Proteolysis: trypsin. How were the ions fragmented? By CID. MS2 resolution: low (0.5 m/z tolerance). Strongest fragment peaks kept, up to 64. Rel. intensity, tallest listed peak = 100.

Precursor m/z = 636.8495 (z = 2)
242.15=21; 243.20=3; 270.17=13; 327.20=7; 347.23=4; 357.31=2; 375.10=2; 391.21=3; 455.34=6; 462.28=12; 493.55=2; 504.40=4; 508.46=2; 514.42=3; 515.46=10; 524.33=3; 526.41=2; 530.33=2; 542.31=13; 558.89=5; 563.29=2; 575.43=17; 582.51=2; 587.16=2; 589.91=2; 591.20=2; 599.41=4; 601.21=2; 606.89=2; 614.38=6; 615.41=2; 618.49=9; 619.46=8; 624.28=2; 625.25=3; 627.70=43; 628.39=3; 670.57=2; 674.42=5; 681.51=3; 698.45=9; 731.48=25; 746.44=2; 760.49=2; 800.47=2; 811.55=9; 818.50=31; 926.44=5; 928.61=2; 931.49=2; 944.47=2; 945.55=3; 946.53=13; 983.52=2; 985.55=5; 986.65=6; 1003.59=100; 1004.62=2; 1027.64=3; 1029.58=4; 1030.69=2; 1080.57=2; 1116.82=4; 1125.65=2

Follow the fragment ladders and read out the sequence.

The precursor m/z of 636.8495 at charge 2+ translates to a neutral mass of 1271.684 Da.

y ladder as read from the C-terminus, with water plus a proton (19.018) as the base:
y ion 347.23: +328.21 = a gap, left open
y ion 462.28: +115.05 = D
y ion 575.43: +113.15 = L/I
y ion 674.42: +98.99 = V
y ion 731.48: +57.06 = G
y ion 818.50: +87.02 = S
y ion 946.53: +128.03 = K/Q
y ion 1003.59: +57.06 = G
Spacing between the final y ion and MH+: 269.10 = a gap (could be L/I + R, in either order)

b series, read from the N-terminus, starting from a proton (1.007):
b2 270.17: +269.16 = a gap (could be L/I + R, in either order)
b3 327.20: +57.03 = G
b4 455.34: +128.14 = K/Q
b5 542.31: +86.97 = S
b6 599.41: +57.10 = G
b7 698.45: +99.04 = V
b8 811.55: +113.10 = L/I
b9 926.44: +114.89 = D
b10 1027.64: +101.20 = T
Mass difference, last b ion to MH+ minus H2O: 227.04 = a gap (could be A + R, or K/Q + V, or L/I + N, in either order)

From these steps alone: <269.16>G(K/Q)SGVLDT<227.04>. Any L could be I.

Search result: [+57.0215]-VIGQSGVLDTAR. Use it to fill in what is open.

- [+57.0215]-VI: calculated 269.174, observed 269.16
- AR: calculated 227.138, observed 227.04
Calculated mass 1271.683 Da; observed 1271.684 Da.

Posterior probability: 0.85
Labelled peaks:
mz,ion
242.15,a2
270.17,b2
327.20,b3
347.23,y3
455.34,b4
462.28,y4
514.42,a5
524.33,b5-H2O
542.31,b5
558.89,y11++
575.43,y5
599.41,b6
627.70,parent-H2O++
674.42,y6
681.51,b7-NH3
698.45,b7
731.48,y7
811.55,b8
818.50,y8
926.44,b9
946.53,y9
985.55,y10-H2O
1003.59,y10
1004.62,y10 isotope
1027.64,b10
1080.57,b11-H2O